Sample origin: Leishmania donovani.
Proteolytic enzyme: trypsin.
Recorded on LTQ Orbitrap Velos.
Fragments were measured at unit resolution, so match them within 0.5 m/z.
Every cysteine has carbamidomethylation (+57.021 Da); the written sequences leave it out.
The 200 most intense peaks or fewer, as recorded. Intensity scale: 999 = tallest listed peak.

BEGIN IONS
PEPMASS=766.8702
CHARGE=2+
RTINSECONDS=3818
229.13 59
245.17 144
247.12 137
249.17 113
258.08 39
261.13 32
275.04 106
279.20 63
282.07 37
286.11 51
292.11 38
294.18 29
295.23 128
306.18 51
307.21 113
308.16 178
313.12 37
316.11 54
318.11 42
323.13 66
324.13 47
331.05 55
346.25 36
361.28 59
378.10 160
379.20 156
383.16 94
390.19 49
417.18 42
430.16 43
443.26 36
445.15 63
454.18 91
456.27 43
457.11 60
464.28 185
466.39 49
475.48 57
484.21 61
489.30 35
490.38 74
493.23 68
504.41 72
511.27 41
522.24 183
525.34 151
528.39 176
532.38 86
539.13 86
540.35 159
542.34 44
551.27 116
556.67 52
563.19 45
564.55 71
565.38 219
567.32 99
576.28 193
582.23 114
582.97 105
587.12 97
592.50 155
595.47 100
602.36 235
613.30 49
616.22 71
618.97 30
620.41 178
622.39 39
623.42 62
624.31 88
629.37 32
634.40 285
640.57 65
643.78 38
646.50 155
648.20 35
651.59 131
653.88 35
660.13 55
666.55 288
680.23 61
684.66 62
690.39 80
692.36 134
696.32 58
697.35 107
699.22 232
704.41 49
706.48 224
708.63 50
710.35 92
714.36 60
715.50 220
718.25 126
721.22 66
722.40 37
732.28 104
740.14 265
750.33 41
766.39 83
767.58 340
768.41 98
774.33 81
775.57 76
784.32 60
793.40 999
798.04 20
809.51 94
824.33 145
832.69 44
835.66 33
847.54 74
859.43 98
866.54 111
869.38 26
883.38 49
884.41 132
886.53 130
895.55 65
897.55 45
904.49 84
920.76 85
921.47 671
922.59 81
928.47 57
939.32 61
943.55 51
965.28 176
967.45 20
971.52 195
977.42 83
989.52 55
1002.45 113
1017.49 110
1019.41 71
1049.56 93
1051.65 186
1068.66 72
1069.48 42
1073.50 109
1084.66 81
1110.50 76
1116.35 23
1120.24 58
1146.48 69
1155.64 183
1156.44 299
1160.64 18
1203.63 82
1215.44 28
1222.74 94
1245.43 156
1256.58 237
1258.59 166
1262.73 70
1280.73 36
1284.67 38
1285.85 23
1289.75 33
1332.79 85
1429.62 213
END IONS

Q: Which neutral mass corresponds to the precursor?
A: (m/z − 1.00728) × 2 = 1531.726 Da.

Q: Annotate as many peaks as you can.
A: y_5 = 445.15, y_6 +S = 532.38, y_8 +SS = 706.48, y_9 +S = 793.40, y_10 +Q = 921.47, y_11 +F = 1068.66, y_12 +S = 1155.64, y_13 +T = 1256.58, y_14^2 +Y = 710.35, b_3 +IYT = 378.10, b_7-18 = 809.51, a_2 = 249.17, y_10 13C = 922.59, y_11 13C = 1069.48

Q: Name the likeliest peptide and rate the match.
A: IYTSFQSSSSGSGPK, probability 0.99

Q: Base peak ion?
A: Peak m/z 793.40 -> y_9: the last 9 residues (SSSSGSGPK), charge 1+.

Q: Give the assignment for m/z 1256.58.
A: The ion at m/z 1256.58 is y_13, corresponding to the last 13 residues (TSFQSSSSGSGPK), charge 1+.

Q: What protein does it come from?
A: Cytoplasmic dynein 2 light intermediate chain 1 (CGC20_34990, A0A3S5H7T0), residues 110 to 124.

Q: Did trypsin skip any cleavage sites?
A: None present.